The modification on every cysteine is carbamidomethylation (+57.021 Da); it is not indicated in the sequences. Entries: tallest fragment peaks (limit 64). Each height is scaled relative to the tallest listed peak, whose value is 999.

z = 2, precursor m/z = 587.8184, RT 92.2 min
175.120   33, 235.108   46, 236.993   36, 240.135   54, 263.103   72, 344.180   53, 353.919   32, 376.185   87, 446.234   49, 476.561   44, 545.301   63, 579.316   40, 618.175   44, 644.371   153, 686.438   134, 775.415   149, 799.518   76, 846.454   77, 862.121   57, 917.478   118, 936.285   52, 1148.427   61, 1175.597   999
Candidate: GSLAAMVVAAER - 99%
Calculated monoisotopic mass: 1173.6176 Da
Precursor error: +4.0 ppm
Intensity explained: 27%
Backbone bonds with an ion: 7 of 11
Observed mass: 1173.622 Da
Interpreted peaks: 175.120 -> y1, 446.234 -> y4, 545.301 -> y5, 644.371 -> y6, 775.415 -> y7, 846.454 -> y8, 917.478 -> y9, 240.135 -> b3-H2O

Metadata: The material is from Salmonella enterica subsp. enterica serovar Typhimurium str. 14028S. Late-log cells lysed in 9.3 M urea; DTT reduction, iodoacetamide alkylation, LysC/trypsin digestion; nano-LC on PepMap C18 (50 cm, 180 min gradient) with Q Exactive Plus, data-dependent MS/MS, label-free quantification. Sample details: strain: 14028s (NCTC 12023); genotype: wild type; material: whole cell lysate; treatment: growth temperature 20 °C; medium: LB medium. Proteolytic enzyme: trypsin.